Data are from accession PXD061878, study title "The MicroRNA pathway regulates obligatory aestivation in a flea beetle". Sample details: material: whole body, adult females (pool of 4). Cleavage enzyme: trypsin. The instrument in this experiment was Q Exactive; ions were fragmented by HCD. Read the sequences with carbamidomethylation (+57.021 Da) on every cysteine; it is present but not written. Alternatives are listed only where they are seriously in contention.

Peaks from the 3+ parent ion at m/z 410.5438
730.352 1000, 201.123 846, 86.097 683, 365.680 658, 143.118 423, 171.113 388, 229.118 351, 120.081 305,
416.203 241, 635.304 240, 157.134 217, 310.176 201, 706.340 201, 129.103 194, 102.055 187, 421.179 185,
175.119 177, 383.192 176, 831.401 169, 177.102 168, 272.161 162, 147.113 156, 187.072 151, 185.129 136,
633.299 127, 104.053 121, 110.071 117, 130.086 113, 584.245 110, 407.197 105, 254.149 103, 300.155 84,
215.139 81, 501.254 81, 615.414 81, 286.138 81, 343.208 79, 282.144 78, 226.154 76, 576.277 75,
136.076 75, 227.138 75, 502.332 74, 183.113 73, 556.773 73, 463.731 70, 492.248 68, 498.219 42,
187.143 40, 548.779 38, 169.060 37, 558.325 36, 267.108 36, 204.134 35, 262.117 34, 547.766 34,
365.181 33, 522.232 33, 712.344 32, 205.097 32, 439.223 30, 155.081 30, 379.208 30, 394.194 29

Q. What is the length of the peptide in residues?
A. 11 amino acid residues.

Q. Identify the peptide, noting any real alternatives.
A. VEGLTPGHEYK
Chance of being right: 99%
Other contenders: -

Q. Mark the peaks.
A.
86.097: L/I immonium
102.055: E immonium
110.071: H immonium
129.103: y1-H2O
130.086: y1-NH3
136.076: Y immonium
143.118: internal GL-CO
147.113: y1
155.081: internal PG
169.060: internal EG-H2O
171.113: internal GL
187.072: internal EG
187.143: internal LT-CO
201.123: a2
215.139: internal LT
229.118: b2
254.149: internal GLT-H2O
267.108: internal HE
272.161: internal GLT
282.144: internal EGL-H2O
286.138: b3
300.155: internal EGL
310.176: y2
365.680: y6++
407.197: y7-H2O++
416.203: y7++
439.223: y3
492.248: y9-H2O++
501.254: y9++
556.773: y10-H2O++
576.277: y4
584.245: internal PGHEY
633.299: y5
712.344: y6-H2O
730.352: y6
831.401: y7

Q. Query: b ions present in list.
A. b2 and b3.